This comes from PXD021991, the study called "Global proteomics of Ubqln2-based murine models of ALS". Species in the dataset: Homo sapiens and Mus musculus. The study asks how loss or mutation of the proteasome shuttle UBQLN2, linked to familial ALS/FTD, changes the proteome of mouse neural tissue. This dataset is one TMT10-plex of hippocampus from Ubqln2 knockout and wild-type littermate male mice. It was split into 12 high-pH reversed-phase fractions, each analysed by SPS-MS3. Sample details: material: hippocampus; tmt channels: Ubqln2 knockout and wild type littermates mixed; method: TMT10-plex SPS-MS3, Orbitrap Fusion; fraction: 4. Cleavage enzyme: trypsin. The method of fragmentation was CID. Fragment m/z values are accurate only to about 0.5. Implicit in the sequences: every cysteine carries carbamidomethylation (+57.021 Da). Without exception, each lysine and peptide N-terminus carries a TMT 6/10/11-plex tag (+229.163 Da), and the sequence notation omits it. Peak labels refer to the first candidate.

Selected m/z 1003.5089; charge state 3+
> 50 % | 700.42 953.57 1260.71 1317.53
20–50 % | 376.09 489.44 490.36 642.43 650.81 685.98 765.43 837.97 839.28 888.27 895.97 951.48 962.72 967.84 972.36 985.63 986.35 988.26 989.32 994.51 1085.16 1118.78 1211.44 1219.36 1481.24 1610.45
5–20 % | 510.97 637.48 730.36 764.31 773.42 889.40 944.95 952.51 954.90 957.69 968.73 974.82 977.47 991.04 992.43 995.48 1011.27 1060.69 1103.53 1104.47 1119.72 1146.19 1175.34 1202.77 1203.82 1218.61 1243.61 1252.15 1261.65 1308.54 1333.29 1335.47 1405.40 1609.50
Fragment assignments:
- 376.09: y1
- 489.44: y2
- 773.42: y5
- 1103.53: y8
- 1218.61: y9
- 985.63: y15 2+
- 650.81: b10 2+
- 700.42: b11 2+
- 895.97: b14 2+
- 953.57: b15 2+
- 1118.78: b18 2+
- 1211.44: b20 2+
- 1260.71: b21 2+
- 1317.53: b22 2+
- 642.43: y4-NH3
Likeliest peptide: SIVNN[Deamidated]GHSFNVEFDDSQDNAVLK, 75%; alternatively SIVN[Deamidated]NGHSFNVEFDDSQDNAVLK, 10%; alternatively SIVNNGHSFN[Deamidated]VEFDDSQDNAVLK, 5%
Observed mass: 3007.505 Da